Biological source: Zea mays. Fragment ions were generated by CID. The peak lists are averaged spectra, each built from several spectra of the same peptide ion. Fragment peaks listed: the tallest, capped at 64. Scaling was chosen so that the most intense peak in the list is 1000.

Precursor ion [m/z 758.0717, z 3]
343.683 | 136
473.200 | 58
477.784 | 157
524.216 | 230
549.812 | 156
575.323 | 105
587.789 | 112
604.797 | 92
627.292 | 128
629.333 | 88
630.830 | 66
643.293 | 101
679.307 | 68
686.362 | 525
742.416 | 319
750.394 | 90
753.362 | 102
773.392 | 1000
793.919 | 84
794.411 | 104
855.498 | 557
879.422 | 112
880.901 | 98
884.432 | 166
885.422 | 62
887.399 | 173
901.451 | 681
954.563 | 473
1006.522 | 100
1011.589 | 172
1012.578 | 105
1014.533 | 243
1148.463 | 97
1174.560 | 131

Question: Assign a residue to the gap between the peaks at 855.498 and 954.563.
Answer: Gap: 99.065 | Match: valine (V) | Residue mass: 99.068

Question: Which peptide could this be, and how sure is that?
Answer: FIRPDLIVGSC(cam)LQSPLDVDK
Assignment confidence: firm

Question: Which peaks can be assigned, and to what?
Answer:
343.683 y6^2
477.784 b8^2
549.812 b10^2
587.789 y10^2
629.333 b5
686.362 y6
742.416 b6
750.394 b13^2
773.392 y7
793.919 b14^2
794.411 b14^2 iso1
855.498 b7
884.432 y8-NH3
885.422 y8-NH3 iso1
901.451 y8
954.563 b8
1006.522 y18^2
1011.589 b9
1012.578 b9 iso1
1014.533 y9
1174.560 y10